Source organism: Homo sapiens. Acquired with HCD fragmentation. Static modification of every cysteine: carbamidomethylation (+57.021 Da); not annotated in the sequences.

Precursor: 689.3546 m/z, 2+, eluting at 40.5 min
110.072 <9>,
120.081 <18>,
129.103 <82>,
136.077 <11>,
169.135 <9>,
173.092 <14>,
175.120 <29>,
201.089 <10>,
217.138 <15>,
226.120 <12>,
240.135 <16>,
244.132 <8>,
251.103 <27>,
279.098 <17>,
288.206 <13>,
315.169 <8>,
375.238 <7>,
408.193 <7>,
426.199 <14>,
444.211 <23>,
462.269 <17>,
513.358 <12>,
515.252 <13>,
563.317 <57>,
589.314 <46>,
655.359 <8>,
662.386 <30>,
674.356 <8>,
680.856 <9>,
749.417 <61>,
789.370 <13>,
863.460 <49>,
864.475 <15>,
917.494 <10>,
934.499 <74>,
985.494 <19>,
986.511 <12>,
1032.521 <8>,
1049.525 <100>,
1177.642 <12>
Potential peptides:
1. AEKDANSVTSSLR (almost certain)
Molecular formula: C55H96N18O23; Calculated mass: 1376.6896 Da; Share of listed intensity explained: 62%; Protein's organism: Homo sapiens; Observed mass: 1376.695 Da; Residues the ladder does not order: A1-E2
Annotation:
110.072 <9> ?,
120.081 <18> ?,
129.103 <82> ?,
136.077 <11> ?,
169.135 <9> ?,
173.092 <14> a2,
175.120 <29> y1,
201.089 <10> b2,
217.138 <15> ?,
226.120 <12> ?,
240.135 <16> ?,
244.132 <8> internal KD,
251.103 <27> ?,
279.098 <17> ?,
288.206 <13> y2,
315.169 <8> internal KDA,
375.238 <7> y3,
408.193 <7> ?,
426.199 <14> b4-H2O,
444.211 <23> b4,
462.269 <17> y4,
513.358 <12> ?,
515.252 <13> b5,
563.317 <57> y5,
589.314 <46> y11++,
655.359 <8> ?,
662.386 <30> y6,
674.356 <8> ?,
680.856 <9> ?,
749.417 <61> y7,
789.370 <13> ?,
863.460 <49> y8,
864.475 <15> ?,
917.494 <10> ?,
934.499 <74> y9,
985.494 <19> ?,
986.511 <12> ?,
1032.521 <8> ?,
1049.525 <100> y10,
1177.642 <12> ?